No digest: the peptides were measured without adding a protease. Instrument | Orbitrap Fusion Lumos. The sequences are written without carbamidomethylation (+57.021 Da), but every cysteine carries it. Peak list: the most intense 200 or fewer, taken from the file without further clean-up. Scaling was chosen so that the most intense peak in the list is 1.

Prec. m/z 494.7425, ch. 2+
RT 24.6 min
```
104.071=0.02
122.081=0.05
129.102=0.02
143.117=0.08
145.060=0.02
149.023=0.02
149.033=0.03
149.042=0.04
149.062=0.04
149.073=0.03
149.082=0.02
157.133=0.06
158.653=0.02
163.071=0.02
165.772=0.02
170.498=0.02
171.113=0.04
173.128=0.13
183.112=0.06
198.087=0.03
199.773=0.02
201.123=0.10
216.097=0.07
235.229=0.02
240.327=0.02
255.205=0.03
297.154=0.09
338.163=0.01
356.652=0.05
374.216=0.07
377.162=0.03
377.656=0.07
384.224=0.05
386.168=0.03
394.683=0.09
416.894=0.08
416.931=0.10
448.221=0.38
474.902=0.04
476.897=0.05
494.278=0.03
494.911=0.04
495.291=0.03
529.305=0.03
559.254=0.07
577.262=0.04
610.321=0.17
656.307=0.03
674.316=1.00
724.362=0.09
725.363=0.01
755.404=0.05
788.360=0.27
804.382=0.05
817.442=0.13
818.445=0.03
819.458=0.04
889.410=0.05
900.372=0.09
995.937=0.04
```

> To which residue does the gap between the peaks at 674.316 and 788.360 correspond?
The two peaks differ by 114.044; this matches asparagine (N), residue mass 114.043.

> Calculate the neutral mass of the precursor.
987.470 Da; that is (m/z − 1.00728) times 2.

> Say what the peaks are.
129.102 is y1-H2O | 173.128 is a2 | 183.112 is b2-H2O | 198.087 is internal TN-H2O | 201.123 is b2 | 216.097 is internal TN | 297.154 is b3-H2O | 384.224 is y4-CH4SO | 386.168 is y7-NH3++ | 394.683 is y7++ | 448.221 is y4 | 559.254 is y5-H2O | 577.262 is y5 | 610.321 is y6-CH4SO | 656.307 is y6-H2O | 674.316 is y6 | 724.362 is y7-CH4SO | 725.363 is y7-CH4SO isotope | 788.360 is y7 | 889.410 is y8

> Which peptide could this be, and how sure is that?
VTNPEPM[+15.9949]GK, probability 99%

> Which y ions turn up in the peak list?
y4, y5, y6, y7 and y8.

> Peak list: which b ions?
b2.

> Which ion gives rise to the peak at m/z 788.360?
m/z 788.360: y7, the last 7 residues (NPEPMGK), charge 1+.